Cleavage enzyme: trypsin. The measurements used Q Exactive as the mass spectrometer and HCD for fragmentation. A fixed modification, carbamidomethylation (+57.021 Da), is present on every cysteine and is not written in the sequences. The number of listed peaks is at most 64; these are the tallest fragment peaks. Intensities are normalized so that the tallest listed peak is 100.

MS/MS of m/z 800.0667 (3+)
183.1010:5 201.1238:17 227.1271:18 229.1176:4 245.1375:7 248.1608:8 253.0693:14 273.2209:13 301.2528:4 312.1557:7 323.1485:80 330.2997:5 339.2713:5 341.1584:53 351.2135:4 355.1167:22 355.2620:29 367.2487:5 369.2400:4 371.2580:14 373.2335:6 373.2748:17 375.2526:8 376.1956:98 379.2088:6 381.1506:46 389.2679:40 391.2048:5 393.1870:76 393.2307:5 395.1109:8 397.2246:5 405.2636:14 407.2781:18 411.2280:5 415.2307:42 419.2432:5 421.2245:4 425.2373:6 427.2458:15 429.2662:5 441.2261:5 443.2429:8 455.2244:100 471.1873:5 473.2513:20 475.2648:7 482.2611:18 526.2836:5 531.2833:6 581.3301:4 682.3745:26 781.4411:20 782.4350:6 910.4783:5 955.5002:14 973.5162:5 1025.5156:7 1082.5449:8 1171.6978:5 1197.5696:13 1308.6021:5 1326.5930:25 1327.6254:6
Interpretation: EVTLTLTNTVEDGDEVTVAYTK, probability 0.99
Mods: none
Molecular formula: C103H168N24O41
Cleavages seen: 14 of 21
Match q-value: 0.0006
What each peak is: {"201.1238": "a2", "229.1176": "b2", "248.1608": "y2", "312.1557": "b3-H2O", "411.2280": "y3", "425.2373": "b4-H2O", "443.2429": "b4", "482.2611": "y4", "526.2836": "b5-H2O", "581.3301": "y5", "682.3745": "y6", "781.4411": "y7", "910.4783": "y8", "955.5002": "b9-H2O", "973.5162": "b9", "1025.5156": "y9", "1082.5449": "y10", "1197.5696": "y11", "1308.6021": "y12-H2O", "1326.5930": "y12"}